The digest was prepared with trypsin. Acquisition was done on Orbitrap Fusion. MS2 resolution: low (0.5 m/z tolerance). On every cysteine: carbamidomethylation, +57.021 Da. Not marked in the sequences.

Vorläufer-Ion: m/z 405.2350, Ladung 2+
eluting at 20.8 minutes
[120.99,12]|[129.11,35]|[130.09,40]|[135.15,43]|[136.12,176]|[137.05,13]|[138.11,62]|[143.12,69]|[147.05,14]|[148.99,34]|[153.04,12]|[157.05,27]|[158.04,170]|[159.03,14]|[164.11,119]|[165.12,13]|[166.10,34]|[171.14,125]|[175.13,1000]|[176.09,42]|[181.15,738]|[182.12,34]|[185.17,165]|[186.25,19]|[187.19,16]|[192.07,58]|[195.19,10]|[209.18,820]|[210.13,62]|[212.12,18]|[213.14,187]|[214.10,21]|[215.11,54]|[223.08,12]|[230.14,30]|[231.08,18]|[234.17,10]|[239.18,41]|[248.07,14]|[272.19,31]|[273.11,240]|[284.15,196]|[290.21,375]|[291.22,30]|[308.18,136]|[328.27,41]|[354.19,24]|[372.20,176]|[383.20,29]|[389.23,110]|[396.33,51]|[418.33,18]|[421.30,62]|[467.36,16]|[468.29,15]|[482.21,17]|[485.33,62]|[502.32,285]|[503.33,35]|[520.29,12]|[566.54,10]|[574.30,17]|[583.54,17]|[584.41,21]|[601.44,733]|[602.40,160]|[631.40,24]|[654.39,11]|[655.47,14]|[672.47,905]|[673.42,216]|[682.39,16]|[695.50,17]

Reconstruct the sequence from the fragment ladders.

The precursor m/z of 405.2350 at charge 2+ translates to a neutral mass of 808.455 Da.

Take water plus a proton (19.018) as the start and read the y series from the C-terminus:
y1 175.13: +156.11 = R
y2 290.21: +115.08 = D
y3 389.23: +99.02 = V
y4 502.32: +113.09 = L/I
y5 601.44: +99.12 = V
y6 672.47: +71.03 = A
Gap between the last y ion and the whole peptide (MH+): 136.99 = H

b ions: N-terminus first, starting mass one proton (1.007):
b2 209.18: +208.17 = a gap that may be A + H (this step gives no order)
b3 308.18: +99.00 = V
b4 421.30: +113.12 = L/I
Between the last b ion and the whole peptide (MH+ - H2O): 370.15 = unidentified residues

The matched peptide reads HAVIVDR and has a calculated mass of 808.456 Da. The steps do not tell L from I, so the letters chosen there are not shown by the ladders.

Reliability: 99%
Fragment annotation: 175.13 = y1, 672.47 = y6, 209.18 = b2, 181.15 = a2, 601.44 = y5, 290.21 = y2, 502.32 = y4, 273.11 = y2-NH3, 673.42 = y6 isotope, 372.20 = y3-NH3, 602.40 = y5 isotope, 308.18 = b3, 389.23 = y3, 421.30 = b4, 485.33 = y4-NH3, 396.33 = parent-H2O++, 503.33 = y4 isotope, 272.19 = y2-H2O, 157.05 = y1-H2O, 584.41 = y5-NH3